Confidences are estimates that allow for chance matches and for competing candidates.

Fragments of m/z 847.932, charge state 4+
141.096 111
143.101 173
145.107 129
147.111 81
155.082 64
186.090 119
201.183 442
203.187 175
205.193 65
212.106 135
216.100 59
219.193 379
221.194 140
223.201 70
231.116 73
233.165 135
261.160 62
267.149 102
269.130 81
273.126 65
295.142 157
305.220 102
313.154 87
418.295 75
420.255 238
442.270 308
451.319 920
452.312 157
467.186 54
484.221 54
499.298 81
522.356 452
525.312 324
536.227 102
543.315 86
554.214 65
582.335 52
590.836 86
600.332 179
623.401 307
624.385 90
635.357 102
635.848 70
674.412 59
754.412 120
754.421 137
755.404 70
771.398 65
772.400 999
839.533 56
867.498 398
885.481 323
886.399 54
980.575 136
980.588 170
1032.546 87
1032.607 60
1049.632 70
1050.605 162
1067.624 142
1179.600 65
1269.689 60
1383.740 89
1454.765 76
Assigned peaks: 451.319 y1+ | 522.356 y2+ | 623.401 y3+ | 772.400 y4+ | 885.481 y5+ | 1032.546 y6+ | 1179.600 y7+ | 442.270 b1+ | 543.315 b2+ | 600.332 b3+ | 754.412 b5+ | 867.498 b6+ | 980.588 b7+ | 1067.624 b8+ | 1269.689 b10+ | 635.357 b10++ | 1383.740 b11+ | 1454.765 b12+ | 525.312 b2-H2O+ | 582.335 b3-H2O+ | 590.836 b9-H2O++ | 155.082 int(GP) | 233.165 int(FI-CO) | 261.160 int(FI) | 267.149 int(FF-CO) | 295.142 int(FF)
Peptide candidates:
  [iTRAQ8plex]-HTGPGILSMANAGPNTNGSQFFIC[Methylthio]TAK[iTRAQ8plex]: near certain
PTMs: an iTRAQ 8-plex tag on the N-terminus, methylthio (MMTS) blocking on C24 and an iTRAQ 8-plex tag on K27; Molecular formula: C133[13C]14H234N40[15N]2O43S3; Monoisotopic mass: 3387.6987 Da; Matched intensity: 57%; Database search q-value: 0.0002; Protein's organism: Homo sapiens; Observed mass: 3387.699 Da; Order taken from the database: P4-G5, M9-A10, G13-Q20

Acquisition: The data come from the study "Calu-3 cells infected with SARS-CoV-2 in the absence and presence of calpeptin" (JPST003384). Biological source: Homo sapiens. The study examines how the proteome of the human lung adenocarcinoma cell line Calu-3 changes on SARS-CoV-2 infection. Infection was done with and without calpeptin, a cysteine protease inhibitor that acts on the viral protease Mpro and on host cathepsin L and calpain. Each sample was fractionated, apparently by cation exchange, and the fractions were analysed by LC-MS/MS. Experimental condition: strain: Calu-3; material: cells. Cleaved with trypsin. The instrument used was TripleTOF 5600.